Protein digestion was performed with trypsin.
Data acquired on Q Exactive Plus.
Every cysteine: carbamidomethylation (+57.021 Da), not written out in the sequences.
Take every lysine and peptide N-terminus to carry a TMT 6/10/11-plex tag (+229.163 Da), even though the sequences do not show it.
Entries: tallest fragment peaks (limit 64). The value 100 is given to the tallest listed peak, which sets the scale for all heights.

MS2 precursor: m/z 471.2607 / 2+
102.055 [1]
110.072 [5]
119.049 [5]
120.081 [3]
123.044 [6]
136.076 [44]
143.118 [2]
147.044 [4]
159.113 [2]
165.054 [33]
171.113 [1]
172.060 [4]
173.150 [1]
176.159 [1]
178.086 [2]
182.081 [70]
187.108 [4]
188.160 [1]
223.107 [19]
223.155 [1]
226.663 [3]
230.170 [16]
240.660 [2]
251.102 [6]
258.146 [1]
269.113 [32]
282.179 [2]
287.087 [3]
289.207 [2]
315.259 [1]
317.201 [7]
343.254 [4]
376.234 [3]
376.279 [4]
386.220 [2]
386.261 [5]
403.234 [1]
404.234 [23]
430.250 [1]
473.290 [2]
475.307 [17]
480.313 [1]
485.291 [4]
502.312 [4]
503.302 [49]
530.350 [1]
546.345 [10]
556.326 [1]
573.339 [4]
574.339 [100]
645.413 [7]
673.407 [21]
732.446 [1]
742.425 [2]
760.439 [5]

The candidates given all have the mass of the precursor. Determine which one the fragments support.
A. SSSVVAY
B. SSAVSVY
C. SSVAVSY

Which one? C, SSVAVSY. Compare the matched b and y ions: 4 for A, 5 for B and 8 for C.

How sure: 99%
Peaks accounted for:
| m/z | ion |
|---|---|
| 182.081 | y1 |
| 269.113 | y2 |
| 317.201 | b1 |
| 404.234 | b2 |
| 503.302 | b3 |
| 574.339 | b4 |
| 673.407 | b5 |
| 760.439 | b6 |
| 251.102 | y2-H2O |
| 386.220 | b2-H2O |
| 485.291 | b3-H2O |
| 556.326 | b4-H2O |
| 742.425 | b6-H2O |
| 289.207 | a1 |
| 475.307 | a3 |
| 546.345 | a4 |
| 645.413 | a5 |
| 732.446 | a6 |
| 143.118 | internal VA-CO |
| 159.113 | internal SV-CO |
| 171.113 | internal VA |
| 187.108 | internal SV |
| 258.146 | internal SVA |
| 136.076 | Imm-Y |
| 230.170 | whole tag |